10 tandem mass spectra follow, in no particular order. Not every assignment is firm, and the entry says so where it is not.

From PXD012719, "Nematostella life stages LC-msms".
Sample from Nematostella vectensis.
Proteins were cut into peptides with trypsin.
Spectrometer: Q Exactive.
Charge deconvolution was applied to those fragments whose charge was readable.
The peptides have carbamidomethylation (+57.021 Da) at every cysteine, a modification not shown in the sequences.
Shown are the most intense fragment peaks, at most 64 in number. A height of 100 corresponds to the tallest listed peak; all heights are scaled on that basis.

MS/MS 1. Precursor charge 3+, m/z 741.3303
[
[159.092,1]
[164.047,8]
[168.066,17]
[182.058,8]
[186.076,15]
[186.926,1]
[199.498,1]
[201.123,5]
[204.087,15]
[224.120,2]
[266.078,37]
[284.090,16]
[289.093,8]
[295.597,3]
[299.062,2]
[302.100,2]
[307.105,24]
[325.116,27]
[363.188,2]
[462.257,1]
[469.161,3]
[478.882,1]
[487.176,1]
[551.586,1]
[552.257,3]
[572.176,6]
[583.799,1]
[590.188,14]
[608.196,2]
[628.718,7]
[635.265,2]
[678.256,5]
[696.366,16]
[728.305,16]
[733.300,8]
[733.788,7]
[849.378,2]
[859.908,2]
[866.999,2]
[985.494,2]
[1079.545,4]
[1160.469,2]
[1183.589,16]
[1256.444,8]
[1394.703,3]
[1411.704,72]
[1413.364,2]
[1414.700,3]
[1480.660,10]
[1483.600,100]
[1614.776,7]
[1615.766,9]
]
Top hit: not identified

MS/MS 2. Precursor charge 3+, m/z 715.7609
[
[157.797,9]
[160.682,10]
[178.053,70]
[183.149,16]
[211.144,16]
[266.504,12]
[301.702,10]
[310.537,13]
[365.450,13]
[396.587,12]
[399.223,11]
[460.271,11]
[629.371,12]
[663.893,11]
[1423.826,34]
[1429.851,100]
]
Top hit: TSPLIPLPPPLYAALNNILK - 60% or anything else - 40%
Peak labels:
663.89 → y12^2
1423.83 → y13
399.22 → b4

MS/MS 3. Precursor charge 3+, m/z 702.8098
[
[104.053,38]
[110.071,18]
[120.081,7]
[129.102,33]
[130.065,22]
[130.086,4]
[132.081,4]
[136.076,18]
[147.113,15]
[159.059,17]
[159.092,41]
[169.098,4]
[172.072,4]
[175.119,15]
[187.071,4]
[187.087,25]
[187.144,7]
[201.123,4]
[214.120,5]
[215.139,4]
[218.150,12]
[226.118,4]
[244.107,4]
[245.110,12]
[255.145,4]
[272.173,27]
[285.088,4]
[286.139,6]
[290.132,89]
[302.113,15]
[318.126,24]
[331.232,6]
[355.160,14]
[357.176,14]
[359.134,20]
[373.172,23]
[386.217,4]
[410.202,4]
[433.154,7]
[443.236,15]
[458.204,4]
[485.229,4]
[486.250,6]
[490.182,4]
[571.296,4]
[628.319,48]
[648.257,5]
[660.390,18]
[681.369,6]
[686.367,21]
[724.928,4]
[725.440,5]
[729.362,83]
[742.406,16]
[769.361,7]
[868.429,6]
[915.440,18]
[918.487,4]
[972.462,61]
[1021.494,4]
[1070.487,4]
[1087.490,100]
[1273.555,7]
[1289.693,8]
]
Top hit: unknown

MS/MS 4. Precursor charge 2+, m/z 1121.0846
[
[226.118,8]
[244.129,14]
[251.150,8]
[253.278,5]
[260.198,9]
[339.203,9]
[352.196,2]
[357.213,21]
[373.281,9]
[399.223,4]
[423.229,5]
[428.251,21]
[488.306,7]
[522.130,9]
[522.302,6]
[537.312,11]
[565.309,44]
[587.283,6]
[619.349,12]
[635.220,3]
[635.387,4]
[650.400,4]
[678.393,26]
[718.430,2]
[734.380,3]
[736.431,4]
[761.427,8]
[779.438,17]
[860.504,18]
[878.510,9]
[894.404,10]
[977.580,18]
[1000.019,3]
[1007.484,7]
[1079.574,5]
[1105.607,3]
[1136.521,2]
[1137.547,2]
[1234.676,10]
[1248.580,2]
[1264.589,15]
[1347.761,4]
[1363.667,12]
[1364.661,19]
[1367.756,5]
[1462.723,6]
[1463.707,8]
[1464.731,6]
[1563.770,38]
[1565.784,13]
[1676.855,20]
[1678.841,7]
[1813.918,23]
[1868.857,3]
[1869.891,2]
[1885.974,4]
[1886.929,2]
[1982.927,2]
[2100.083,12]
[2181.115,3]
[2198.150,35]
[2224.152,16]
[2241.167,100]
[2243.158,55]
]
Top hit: no peptide assigned

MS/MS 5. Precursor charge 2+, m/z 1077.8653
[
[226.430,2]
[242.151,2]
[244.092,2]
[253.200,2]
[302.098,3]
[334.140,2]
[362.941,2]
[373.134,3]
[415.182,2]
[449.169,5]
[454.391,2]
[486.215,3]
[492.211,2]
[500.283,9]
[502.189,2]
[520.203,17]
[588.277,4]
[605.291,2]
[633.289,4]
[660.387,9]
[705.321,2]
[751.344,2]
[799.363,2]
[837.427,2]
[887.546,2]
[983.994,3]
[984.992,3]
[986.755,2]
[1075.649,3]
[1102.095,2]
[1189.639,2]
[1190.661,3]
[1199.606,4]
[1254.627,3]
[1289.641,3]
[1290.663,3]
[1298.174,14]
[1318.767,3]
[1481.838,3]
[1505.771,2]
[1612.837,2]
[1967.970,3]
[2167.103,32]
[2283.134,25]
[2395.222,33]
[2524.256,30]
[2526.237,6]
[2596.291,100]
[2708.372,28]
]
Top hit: no confident match

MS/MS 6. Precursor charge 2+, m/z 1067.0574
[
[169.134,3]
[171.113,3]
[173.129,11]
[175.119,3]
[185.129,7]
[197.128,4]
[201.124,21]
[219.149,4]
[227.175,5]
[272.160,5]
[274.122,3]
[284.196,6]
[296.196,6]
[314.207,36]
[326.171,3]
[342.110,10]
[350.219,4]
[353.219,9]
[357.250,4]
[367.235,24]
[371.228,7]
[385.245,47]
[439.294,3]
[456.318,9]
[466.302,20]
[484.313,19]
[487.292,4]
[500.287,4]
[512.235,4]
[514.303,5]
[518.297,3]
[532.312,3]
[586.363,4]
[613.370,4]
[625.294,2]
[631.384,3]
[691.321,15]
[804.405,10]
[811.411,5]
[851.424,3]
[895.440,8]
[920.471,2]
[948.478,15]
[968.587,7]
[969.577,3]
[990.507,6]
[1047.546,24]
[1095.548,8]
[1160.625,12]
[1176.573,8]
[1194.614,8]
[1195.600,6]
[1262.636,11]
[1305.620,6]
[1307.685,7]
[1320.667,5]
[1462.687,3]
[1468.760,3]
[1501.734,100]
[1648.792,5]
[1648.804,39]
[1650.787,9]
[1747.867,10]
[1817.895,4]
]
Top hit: not identified

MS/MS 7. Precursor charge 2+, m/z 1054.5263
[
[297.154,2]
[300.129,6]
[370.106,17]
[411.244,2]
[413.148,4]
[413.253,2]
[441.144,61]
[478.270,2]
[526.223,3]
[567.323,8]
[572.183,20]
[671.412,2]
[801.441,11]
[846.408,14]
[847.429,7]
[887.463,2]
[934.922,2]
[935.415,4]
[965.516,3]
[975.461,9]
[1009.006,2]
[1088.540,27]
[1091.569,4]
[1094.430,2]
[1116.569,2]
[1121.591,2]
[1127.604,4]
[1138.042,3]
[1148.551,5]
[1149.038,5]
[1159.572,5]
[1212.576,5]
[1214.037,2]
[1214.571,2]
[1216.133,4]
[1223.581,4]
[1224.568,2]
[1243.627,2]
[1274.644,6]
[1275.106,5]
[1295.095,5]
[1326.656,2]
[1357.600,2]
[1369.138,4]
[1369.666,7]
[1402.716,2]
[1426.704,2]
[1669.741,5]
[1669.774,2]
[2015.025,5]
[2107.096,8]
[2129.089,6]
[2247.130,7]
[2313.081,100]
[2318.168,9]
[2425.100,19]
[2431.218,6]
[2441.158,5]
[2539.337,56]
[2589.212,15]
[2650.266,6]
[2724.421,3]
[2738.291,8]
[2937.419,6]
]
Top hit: no peptide assigned

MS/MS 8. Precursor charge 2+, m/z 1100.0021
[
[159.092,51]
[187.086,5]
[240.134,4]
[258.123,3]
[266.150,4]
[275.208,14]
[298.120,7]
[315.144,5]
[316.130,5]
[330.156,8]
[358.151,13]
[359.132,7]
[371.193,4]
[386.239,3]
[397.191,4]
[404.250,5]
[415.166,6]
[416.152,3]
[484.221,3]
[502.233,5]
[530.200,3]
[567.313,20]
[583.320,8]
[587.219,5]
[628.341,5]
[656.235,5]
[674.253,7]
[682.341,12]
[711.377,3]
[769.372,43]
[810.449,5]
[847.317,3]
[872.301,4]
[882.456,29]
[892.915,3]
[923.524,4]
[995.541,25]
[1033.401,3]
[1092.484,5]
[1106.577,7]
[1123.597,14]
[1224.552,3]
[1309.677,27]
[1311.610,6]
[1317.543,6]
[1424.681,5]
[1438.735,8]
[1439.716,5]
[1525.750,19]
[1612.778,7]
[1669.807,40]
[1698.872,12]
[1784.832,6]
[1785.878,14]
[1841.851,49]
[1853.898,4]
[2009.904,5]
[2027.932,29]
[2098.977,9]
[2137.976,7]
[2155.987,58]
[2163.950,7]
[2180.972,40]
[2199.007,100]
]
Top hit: unassigned

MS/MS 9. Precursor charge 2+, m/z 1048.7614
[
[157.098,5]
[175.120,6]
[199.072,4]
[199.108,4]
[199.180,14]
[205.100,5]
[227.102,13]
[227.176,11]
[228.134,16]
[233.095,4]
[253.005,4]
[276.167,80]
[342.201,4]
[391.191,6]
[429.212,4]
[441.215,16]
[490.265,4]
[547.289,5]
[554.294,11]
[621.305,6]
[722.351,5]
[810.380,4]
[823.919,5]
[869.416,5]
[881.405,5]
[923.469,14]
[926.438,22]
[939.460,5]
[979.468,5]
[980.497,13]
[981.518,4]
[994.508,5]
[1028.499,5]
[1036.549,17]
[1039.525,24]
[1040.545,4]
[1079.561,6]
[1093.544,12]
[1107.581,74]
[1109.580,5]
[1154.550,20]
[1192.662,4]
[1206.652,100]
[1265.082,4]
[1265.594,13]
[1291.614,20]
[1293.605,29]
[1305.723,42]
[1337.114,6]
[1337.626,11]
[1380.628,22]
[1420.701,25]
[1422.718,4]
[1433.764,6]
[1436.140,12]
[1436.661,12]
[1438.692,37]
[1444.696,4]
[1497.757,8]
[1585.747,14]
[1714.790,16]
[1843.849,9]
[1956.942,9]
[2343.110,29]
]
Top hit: unknown

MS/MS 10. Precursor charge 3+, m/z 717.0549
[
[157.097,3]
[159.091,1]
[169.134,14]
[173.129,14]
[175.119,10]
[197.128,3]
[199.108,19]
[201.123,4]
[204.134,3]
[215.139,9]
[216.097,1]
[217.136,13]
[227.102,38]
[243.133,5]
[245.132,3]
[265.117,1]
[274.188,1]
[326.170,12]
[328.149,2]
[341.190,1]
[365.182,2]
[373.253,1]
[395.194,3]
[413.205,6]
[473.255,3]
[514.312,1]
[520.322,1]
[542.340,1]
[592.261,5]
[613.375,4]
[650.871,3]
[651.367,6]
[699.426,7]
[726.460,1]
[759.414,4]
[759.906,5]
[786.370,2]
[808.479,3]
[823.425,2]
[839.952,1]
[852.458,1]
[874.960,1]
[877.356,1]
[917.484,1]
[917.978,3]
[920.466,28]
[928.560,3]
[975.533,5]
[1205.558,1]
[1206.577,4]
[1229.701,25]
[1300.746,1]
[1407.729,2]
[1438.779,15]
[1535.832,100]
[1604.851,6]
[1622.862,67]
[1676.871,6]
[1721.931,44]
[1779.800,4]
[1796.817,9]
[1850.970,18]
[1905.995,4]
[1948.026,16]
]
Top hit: no peptide assigned